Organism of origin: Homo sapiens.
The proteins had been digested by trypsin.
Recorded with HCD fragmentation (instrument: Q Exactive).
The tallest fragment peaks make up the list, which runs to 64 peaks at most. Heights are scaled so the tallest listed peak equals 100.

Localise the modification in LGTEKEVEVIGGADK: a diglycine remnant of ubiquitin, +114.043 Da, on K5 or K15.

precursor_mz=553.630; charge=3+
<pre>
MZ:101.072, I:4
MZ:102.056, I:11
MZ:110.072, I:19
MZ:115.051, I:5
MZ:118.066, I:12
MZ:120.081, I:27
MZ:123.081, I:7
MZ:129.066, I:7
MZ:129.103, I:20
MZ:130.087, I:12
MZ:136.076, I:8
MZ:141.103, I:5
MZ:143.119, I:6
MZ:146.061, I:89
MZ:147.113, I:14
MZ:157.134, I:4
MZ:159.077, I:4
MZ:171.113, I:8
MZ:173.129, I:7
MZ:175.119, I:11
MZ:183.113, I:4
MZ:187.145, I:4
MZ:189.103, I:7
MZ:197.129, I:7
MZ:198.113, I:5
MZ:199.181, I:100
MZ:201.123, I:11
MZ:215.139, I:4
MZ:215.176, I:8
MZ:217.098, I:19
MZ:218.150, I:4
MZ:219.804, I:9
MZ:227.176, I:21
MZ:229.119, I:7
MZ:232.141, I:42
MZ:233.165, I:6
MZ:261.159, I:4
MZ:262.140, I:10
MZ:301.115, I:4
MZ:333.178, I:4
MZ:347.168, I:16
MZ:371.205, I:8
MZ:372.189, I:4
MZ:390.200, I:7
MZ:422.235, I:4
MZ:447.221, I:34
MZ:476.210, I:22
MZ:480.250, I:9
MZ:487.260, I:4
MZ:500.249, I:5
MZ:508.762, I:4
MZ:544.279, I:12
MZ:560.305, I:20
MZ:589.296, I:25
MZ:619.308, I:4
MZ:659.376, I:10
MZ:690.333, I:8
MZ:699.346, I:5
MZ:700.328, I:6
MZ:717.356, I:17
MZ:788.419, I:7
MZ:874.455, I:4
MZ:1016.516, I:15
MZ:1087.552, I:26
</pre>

Site: K5. Peptide: LGTEK(+114.04)EVEVIGGADK. y1 at 147.113, y6 at 560.305 and y7 at 659.376 will fit K5 but will not fit K15.

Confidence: 0.90
Fragment ions: 102.056 = Imm-E | 129.103 = y1-18 | 130.087 = y1-17 | 143.119 = a2 | 147.113 = y1 | 171.113 = b2 | 262.140 = y2 | 333.178 = y3 | 372.189 = y4-18 | 390.200 = y4 | 447.221 = y5 | 560.305 = y6 | 659.376 = y7 | 788.419 = y8